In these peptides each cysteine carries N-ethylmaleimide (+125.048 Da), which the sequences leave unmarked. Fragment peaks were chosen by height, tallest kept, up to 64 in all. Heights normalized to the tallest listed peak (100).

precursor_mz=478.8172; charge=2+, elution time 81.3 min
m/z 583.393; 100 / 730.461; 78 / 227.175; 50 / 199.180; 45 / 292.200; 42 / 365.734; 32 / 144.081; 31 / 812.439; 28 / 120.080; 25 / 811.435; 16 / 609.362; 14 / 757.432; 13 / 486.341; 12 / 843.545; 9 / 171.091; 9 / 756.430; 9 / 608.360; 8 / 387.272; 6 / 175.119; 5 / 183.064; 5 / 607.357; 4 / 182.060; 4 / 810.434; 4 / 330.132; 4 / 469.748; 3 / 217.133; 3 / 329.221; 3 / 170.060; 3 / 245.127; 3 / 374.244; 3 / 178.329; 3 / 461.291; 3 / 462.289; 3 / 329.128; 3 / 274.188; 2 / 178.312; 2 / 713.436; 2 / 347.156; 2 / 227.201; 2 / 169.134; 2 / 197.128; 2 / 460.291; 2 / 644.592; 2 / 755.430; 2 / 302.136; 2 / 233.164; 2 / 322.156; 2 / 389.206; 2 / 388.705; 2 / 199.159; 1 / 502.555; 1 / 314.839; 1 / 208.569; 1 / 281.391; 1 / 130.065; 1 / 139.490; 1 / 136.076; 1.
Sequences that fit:
1. LLFPVIVR | 0.99
Modifications: none | Chemical formula: C48H81N11O9 | Calculated mass: 955.6219 Da | Error: -2.1 ppm | Share of listed intensity explained: 68% | Protein: Nuclear export factor (FGENESH: predicted gene_11.218, A0A0K3CRS4) | Organism: Rhodotorula toruloides
Peaks accounted for: y1 at 175.119, y2 at 274.188, y3 at 387.272, y4 at 486.341, y5 at 583.393, y5^2 at 292.200, y6 at 730.461, y6^2 at 365.734, y7 at 843.545, b2 at 227.175, b3 at 374.244, y6-NH3 at 713.436, a2 at 199.180, internal PV-CO at 169.134, internal PV at 197.128, internal FP-CO at 217.133, internal FP at 245.127, immonium F at 120.080

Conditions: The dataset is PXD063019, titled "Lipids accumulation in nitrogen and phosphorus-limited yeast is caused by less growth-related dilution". Species in the dataset: Yarrowia lipolytica and Rhodotorula toruloides. Experimental condition: strain: IFO0880; material: cells; method: label-free data-dependent acquisition, Orbitrap Fusion Lumos. The proteins underwent trypsin digestion. Fragmentation was done with HCD.